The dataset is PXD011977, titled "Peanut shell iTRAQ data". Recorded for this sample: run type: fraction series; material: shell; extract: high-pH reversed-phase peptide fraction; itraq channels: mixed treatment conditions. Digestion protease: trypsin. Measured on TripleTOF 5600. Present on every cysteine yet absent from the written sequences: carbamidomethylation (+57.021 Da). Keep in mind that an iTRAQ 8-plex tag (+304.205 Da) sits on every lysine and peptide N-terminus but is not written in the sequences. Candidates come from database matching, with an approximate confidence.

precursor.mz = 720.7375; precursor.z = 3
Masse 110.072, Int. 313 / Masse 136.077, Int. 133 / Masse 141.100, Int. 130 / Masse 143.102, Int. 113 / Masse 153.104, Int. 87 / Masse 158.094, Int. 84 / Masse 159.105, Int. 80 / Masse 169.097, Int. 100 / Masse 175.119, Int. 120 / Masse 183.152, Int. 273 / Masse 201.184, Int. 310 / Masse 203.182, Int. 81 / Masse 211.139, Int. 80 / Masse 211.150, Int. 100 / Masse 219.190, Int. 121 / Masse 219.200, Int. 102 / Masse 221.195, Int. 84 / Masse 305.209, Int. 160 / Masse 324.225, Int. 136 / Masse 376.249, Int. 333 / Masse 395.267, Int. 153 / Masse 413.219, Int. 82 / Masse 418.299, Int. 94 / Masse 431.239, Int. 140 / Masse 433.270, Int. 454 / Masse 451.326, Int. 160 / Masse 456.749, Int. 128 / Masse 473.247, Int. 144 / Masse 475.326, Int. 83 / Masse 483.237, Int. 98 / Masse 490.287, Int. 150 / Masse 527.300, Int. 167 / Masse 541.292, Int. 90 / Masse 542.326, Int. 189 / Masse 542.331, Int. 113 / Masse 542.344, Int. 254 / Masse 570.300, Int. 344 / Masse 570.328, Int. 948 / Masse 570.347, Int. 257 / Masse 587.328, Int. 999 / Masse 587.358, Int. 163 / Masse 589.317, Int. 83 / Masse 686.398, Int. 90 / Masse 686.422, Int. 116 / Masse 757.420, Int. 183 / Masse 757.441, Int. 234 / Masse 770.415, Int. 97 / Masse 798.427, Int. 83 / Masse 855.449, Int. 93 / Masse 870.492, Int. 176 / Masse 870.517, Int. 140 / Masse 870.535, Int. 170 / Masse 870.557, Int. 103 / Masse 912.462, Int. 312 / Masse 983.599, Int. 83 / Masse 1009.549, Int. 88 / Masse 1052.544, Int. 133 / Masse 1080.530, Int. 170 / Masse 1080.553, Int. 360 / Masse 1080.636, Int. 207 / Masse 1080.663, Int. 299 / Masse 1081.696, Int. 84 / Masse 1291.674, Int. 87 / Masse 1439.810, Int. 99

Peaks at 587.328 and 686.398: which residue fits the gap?
Subtraction gives 99.070, which matches the residue mass of valine (V) (99.068).

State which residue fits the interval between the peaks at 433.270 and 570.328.
Observed difference: 137.058. Matching residue: histidine (H). Residue mass: 137.059.

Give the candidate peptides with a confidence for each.
AGHPMGGPAPIIAVPPAFR (confidence 99%)

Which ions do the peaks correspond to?
587.328 [y5] | 570.328 [b3] | 433.270 [b2] | 1080.553 [b9] | 570.300 [y5-NH3] | 376.249 [b1] | 110.072 [Imm-H] | 912.462 [b7] | 1080.663 [y10] | 757.441 [y7] | 305.209 [intact tag] | 395.267 [int APII] | 473.247 [y4-NH3] | 870.517 [y8] | 324.225 [int PII] | 141.100 [int PA-CO] | 175.119 [y1] | 542.331 [a3] | 169.097 [int PA] | 855.449 [b6] | 686.398 [y6] | 158.094 [y1-NH3] | 798.427 [b5] | 983.599 [y9] | 413.219 [int PPAF]

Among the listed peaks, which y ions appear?
y1, y5, y6, y7, y8, y9 and y10.

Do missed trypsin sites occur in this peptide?
No, none.

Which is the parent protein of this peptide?
C2H2-type domain-containing protein (Ahy_B08g090203, A0A444XZR6), residues 511 to 529 (other genes whose proteins hold it: 1).